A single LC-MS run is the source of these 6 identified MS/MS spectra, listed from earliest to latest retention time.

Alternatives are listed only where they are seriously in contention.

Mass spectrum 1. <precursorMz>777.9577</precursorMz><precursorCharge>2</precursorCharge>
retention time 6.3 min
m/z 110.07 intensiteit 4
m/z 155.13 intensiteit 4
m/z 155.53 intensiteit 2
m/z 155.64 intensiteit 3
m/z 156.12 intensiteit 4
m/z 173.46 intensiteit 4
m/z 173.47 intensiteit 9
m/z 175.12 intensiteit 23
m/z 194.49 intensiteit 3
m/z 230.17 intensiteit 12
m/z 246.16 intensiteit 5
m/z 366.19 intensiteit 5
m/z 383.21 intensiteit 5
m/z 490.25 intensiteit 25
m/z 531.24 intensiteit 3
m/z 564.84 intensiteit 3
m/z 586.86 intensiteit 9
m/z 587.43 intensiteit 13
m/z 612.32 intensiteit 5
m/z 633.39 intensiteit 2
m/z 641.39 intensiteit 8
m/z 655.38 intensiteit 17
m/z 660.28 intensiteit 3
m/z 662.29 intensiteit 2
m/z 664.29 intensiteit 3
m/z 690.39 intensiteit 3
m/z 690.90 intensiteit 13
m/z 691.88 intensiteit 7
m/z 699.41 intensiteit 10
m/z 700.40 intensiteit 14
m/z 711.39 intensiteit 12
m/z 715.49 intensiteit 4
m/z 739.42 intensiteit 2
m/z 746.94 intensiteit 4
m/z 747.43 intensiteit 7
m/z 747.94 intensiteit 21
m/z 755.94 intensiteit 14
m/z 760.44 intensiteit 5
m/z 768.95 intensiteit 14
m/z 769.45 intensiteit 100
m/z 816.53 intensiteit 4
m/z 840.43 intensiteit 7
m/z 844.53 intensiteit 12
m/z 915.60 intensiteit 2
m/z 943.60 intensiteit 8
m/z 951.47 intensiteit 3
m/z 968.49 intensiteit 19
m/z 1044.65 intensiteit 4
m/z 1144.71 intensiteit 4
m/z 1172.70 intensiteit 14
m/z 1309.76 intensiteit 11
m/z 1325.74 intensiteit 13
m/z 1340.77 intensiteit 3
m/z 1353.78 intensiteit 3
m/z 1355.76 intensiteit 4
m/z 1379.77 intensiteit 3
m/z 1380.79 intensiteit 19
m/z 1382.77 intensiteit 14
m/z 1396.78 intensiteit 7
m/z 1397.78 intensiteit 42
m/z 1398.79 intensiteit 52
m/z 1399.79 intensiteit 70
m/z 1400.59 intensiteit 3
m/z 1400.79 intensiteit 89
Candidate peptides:
1. [+229.1629]-K[+229.1629]QEVTQHAR (99%)
Error: -2.3 ppm
Species: Chaetomium thermophilum
Residues whose order the peaks leave open: none
Annotated peaks:
- 110.07: Imm-H
- 175.12: y1
- 230.17: cleaved tag
- 246.16: y2
- 366.19: y3-NH3
- 383.21: y3
- 586.86: b6++
- 587.43: b1
- 612.32: y5
- 655.38: b7++
- 690.90: b8++
- 711.39: y6
- 715.49: b2
- 768.95: parent-H2O++
- 769.45: parent-NH3++
- 816.53: a3
- 840.43: y7
- 844.53: b3
- 915.60: a4
- 943.60: b4
- 951.47: y8-NH3
- 968.49: y8
- 1044.65: b5
- 1144.71: a6
- 1172.70: b6
- 1309.76: b7
- 1380.79: b8

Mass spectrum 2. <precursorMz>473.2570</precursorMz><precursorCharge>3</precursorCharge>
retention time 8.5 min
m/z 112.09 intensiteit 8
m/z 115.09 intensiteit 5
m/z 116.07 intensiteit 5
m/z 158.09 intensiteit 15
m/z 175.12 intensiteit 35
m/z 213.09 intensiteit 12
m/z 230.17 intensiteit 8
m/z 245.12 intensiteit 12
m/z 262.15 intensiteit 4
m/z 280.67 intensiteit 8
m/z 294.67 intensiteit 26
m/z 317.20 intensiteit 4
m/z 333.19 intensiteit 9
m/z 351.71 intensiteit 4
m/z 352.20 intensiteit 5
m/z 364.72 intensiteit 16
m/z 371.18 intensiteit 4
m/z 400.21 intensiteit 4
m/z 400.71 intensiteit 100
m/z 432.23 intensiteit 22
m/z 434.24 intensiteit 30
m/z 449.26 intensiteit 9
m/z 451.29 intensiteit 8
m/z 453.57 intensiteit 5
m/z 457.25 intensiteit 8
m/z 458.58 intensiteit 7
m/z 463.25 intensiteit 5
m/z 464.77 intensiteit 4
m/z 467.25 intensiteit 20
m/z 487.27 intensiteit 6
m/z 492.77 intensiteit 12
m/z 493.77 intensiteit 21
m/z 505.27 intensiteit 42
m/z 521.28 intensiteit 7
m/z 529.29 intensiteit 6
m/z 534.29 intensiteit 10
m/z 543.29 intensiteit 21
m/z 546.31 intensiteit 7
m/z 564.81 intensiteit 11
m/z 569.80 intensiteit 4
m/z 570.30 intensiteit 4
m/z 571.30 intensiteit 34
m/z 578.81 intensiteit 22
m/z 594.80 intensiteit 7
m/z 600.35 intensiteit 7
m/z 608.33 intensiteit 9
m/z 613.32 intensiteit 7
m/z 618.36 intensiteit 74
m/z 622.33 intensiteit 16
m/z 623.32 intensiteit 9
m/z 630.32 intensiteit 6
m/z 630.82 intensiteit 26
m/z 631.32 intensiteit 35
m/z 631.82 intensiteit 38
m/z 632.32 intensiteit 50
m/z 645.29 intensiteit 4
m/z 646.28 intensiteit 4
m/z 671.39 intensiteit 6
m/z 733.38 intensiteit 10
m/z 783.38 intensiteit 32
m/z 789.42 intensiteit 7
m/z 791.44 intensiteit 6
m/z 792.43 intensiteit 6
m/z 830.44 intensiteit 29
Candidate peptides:
1. [+229.1629]-SDRPDLATASR (99%)
Error: -2.3 ppm
Species: Chaetomium thermophilum
Residues whose order the peaks leave open: none
Annotated peaks:
- 112.09: Imm-R-NH3
- 158.09: y1-NH3
- 175.12: y1
- 213.09: int PD
- 230.17: cleaved tag
- 245.12: y2-NH3
- 262.15: y2
- 294.67: b3++
- 317.20: b1
- 333.19: y3
- 400.71: b5++
- 432.23: b2
- 434.24: y4
- 457.25: b6++
- 467.25: parent-H2O+++
- 487.27: y5-H2O
- 492.77: b7++
- 493.77: y9++
- 505.27: y5
- 534.29: b8-H2O++
- 543.29: b8++
- 569.80: b9-H2O++
- 570.30: b9-NH3++
- 571.30: b3-NH3
- 578.81: b9++
- 600.35: y6-H2O
- 613.32: b10-H2O++
- 618.36: y6
- 622.33: b10++
- 733.38: y7
- 783.38: b5-NH3
- 830.44: y8

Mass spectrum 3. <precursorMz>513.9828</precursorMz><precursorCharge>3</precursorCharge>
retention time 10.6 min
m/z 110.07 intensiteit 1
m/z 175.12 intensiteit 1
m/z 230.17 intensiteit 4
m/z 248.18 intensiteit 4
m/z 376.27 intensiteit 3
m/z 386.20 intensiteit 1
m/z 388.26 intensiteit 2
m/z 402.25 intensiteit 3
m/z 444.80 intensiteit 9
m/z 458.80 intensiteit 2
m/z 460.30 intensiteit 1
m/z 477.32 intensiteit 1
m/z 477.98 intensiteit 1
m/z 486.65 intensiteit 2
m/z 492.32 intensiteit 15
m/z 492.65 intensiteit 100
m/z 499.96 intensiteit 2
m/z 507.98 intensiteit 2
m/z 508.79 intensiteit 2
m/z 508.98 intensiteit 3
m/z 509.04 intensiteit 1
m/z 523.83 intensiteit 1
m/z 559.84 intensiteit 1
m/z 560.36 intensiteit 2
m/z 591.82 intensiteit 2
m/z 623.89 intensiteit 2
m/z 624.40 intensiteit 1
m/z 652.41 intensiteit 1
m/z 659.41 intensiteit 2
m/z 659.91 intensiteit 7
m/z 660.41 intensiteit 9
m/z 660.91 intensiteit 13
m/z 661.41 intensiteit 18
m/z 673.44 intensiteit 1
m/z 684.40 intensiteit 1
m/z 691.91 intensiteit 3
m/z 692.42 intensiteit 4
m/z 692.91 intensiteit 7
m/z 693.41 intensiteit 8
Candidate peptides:
1. [+229.1629]-SK[+229.1629]EIM[+15.9949]TK[+229.1629] (90%)
Error: -2.9 ppm
Species: Chaetomium thermophilum
Residues whose order the peaks leave open: S1-E3
Annotated peaks:
- 230.17: cleaved tag
- 376.27: y1
- 402.25: b3++
- 458.80: b4++
- 460.30: y2-NH3
- 477.32: y2
- 492.65: parent-CH4SO+++
- 507.98: parent-H2O+++
- 560.36: y3-CH4SO
- 673.44: y4-CH4SO

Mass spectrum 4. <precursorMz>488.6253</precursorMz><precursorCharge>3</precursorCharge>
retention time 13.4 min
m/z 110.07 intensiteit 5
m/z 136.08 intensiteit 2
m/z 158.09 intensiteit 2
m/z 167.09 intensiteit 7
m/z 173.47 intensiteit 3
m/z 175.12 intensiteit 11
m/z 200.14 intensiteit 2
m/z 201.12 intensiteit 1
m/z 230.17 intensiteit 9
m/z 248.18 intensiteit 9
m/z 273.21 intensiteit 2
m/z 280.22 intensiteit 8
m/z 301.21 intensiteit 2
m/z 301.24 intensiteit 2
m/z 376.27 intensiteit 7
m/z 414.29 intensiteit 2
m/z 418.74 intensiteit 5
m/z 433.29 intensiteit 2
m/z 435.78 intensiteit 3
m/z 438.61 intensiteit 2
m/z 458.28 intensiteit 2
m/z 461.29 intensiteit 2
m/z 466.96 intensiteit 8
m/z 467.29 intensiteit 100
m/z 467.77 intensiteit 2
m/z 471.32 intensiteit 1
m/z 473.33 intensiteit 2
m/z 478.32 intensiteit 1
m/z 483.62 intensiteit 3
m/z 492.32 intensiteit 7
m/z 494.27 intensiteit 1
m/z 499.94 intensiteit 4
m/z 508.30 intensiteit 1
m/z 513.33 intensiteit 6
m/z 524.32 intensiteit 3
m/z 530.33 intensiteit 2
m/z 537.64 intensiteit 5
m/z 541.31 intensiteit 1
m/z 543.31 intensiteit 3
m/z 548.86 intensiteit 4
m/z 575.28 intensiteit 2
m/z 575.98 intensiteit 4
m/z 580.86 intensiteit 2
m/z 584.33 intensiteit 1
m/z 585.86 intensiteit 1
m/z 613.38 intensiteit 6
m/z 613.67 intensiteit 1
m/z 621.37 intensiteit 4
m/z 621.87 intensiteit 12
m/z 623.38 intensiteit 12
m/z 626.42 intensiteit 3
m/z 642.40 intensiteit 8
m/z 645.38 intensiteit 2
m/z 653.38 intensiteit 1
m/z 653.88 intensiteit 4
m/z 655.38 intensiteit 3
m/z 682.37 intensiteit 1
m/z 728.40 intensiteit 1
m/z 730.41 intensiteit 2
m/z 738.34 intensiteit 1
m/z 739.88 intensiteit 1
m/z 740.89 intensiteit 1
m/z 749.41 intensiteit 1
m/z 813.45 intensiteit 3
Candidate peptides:
1. [+229.1629]-K[+229.1629]M[+15.9949]AELLER (90%)
Error: -2.9 ppm
Species: Chaetomium thermophilum
Residues whose order the peaks leave open: K1-M2, A3-E4
Annotated peaks:
- 158.09: y1-NH3
- 175.12: y1
- 230.17: cleaved tag
- 467.29: parent-CH4SO+++
- 467.77: b4++
- 524.32: b5++
- 530.33: y4
- 580.86: b6++
- 645.38: b7++
- 730.41: y6
- 813.45: y7-CH4SO

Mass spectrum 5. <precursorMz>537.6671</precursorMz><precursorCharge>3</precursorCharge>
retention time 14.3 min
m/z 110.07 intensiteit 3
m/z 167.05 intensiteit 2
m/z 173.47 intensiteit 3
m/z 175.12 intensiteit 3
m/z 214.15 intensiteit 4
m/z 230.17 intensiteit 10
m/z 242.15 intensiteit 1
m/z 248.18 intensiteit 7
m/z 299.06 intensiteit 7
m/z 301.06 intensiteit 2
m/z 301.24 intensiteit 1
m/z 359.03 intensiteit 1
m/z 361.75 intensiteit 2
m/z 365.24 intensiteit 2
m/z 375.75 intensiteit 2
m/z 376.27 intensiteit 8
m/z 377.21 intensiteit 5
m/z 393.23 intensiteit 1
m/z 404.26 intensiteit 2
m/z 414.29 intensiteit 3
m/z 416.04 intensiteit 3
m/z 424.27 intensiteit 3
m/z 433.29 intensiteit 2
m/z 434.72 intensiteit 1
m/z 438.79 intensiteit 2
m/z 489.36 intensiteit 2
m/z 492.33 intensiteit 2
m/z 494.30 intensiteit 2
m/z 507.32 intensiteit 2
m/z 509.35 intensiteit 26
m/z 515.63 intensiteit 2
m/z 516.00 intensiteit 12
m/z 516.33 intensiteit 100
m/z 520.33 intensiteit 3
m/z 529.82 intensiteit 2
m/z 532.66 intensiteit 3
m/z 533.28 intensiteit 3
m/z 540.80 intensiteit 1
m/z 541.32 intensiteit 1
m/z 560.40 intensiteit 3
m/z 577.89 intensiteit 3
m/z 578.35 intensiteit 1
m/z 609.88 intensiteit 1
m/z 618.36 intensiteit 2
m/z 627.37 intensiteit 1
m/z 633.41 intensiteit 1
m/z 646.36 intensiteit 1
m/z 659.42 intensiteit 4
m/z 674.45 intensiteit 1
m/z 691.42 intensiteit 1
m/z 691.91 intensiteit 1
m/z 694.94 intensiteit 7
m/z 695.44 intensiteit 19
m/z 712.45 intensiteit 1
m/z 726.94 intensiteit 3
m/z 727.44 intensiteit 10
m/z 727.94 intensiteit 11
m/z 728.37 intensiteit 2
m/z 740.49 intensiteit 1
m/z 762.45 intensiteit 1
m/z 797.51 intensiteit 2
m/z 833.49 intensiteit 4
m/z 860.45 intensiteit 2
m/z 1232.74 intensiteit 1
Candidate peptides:
1. [+229.1629]-YK[+229.1629]GPM[+15.9949]AIK[+229.1629] (90%)
Error: -2.4 ppm
Species: Chaetomium thermophilum
Residues whose order the peaks leave open: P4-M5
Annotated peaks:
- 230.17: cleaved tag
- 365.24: a1
- 375.75: b2++
- 376.27: y1
- 393.23: b1
- 404.26: b3++
- 489.36: y2
- 516.33: parent-CH4SO+++
- 560.40: y3
- 577.89: y7-CH4SO++
- 609.88: y7++
- 618.36: b7++
- 740.49: y5-CH4SO
- 797.51: y6-CH4SO

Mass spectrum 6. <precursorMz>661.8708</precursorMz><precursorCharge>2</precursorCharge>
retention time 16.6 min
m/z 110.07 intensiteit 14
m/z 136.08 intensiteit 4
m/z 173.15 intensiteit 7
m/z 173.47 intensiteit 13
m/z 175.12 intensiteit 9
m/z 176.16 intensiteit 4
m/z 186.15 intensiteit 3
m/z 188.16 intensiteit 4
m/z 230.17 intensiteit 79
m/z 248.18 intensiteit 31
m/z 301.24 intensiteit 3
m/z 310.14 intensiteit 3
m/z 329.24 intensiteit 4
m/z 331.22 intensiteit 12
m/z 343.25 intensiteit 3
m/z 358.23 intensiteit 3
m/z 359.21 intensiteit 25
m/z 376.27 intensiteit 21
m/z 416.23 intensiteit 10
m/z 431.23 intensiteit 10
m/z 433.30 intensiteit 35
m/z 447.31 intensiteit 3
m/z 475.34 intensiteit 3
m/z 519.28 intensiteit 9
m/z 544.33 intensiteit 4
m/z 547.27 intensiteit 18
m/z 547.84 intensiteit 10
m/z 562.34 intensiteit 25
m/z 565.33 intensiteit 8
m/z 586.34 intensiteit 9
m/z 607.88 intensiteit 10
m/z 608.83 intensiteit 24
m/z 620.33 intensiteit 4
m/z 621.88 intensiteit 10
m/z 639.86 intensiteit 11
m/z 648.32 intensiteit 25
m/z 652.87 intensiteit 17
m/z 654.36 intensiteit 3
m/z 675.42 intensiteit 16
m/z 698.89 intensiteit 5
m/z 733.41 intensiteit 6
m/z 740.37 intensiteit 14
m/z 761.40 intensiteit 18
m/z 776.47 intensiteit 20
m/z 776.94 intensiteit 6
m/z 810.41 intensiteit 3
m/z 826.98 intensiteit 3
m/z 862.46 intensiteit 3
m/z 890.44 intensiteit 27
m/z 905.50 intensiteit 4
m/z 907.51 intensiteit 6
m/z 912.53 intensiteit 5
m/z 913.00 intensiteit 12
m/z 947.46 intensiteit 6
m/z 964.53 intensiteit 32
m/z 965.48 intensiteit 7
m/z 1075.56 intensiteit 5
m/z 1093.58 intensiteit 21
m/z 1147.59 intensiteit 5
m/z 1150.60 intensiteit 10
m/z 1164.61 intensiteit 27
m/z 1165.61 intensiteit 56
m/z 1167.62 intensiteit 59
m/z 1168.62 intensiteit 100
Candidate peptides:
1. [+229.1629]-EGMTIEGK[+229.1629] (99%)
Error: -3.5 ppm
Species: Chaetomium thermophilum
Residues whose order the peaks leave open: none
Annotated peaks:
- 230.17: cleaved tag
- 331.22: a1
- 359.21: b1
- 376.27: y1
- 416.23: b2
- 433.30: y2
- 519.28: a3
- 544.33: y3-H2O
- 547.27: b3
- 562.34: y3
- 620.33: a4
- 648.32: b4
- 652.87: parent-H2O++
- 675.42: y4
- 733.41: a5
- 761.40: b5
- 776.47: y5
- 862.46: a6
- 890.44: b6
- 907.51: y6
- 947.46: b7
- 964.53: y7

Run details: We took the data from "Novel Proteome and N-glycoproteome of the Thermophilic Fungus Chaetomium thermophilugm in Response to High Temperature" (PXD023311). The sample comes from Thermochaetoides thermophila. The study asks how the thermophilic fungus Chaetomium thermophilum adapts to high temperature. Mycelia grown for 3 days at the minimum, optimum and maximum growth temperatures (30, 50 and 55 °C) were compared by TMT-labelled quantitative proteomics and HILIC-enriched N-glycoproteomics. Sample details: strain: CGMCC 3.17990; material: mycelium; medium: CCM medium; time: 3 days growth; temperature: 30, 50 and 55 °C mixed in one TMT set; fraction: 11. Proteolytic enzyme: trypsin. For these measurements the instrument was Q Exactive Plus and fragmentation was done by HCD.